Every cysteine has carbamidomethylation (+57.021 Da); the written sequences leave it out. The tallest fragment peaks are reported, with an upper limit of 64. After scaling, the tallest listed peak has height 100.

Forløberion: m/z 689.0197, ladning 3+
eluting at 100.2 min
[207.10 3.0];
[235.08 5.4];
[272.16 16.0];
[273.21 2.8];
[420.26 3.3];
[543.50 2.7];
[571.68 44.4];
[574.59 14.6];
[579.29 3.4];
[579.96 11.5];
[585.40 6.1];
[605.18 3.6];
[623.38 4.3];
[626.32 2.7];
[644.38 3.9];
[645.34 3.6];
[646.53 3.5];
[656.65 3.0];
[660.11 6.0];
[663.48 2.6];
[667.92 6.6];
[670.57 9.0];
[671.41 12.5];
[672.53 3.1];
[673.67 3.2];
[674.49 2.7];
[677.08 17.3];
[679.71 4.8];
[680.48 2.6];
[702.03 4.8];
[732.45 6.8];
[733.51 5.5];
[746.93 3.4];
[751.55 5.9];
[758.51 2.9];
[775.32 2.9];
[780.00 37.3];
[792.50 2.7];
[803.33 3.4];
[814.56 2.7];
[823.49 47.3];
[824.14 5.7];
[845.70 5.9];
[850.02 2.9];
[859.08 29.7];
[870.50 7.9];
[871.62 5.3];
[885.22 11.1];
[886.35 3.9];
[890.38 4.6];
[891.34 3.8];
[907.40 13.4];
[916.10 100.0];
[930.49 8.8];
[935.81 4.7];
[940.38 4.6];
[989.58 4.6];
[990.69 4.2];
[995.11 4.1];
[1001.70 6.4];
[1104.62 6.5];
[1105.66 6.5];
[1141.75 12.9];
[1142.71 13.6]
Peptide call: SFNASGVEDIGLKDGDSLLK - high
Mods: none; Calculated monoisotopic mass: 2064.0375 Da; Precursor error: -0.1 ppm; Intensity explained: 49%; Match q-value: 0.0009
Peak assignments: y11++ 579.96, y13++ 702.03, y14++ 751.55, y15++ 780.00, y16++ 823.49, y17++ 859.08, y18++ 916.10, y19++ 989.58, b2 235.08, b4 420.26, b7 663.48, b8 792.50, b9 907.40, b16++ 803.33, y11-NH3 1141.75, b8-NH3 775.32, b9-NH3 890.38, a2 207.10

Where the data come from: This one is from Staphylococcus aureus subsp. aureus str. Newman. Proteolytic enzyme: trypsin. These are CID spectra. Fragment m/z values are accurate only to about 0.5.